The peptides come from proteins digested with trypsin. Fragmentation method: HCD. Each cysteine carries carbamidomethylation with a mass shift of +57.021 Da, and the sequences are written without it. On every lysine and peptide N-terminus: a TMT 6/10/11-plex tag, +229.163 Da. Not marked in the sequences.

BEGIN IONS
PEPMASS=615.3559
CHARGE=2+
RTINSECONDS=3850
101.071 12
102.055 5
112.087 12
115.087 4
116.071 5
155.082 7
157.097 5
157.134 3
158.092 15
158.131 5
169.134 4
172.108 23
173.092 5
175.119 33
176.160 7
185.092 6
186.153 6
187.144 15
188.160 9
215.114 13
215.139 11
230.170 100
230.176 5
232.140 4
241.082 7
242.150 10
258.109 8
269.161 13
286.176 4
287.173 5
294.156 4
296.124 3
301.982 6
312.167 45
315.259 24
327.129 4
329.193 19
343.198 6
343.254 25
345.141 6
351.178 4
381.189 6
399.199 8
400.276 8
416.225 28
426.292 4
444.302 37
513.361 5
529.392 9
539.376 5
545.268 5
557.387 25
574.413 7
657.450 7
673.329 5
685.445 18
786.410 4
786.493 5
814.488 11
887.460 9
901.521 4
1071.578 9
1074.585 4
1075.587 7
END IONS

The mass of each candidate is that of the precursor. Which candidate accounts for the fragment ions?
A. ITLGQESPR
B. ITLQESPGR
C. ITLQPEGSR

B.

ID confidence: 0.99
Assigned peaks:
* 175.119 = y1+
* 232.140 = y2+
* 329.193 = y3+
* 416.225 = y4+
* 545.268 = y5+
* 673.329 = y6+
* 786.410 = y7+
* 887.460 = y8+
* 343.254 = b1+
* 444.302 = b2+
* 557.387 = b3+
* 685.445 = b4+
* 814.488 = b5+
* 901.521 = b6+
* 158.092 = y1-NH3+
* 215.114 = y2-NH3+
* 312.167 = y3-NH3+
* 399.199 = y4-NH3+
* 426.292 = b2-H2O+
* 539.376 = b3-H2O+
* 315.259 = a1+
* 529.392 = a3+
* 657.450 = a4+
* 786.493 = a5+
* 155.082 = internal PG
* 157.097 = internal SP-CO
* 185.092 = internal SP
* 187.144 = internal TL-CO
* 215.139 = internal TL
* 242.150 = internal LQ
* 258.109 = internal QE
* 327.129 = internal QES-H2O
* 343.198 = internal TLQ
* 345.141 = internal QES
* 101.071 = imm(Q)
* 102.055 = imm(E)
* 112.087 = imm(R-NH3)
* 230.170 = cleaved tag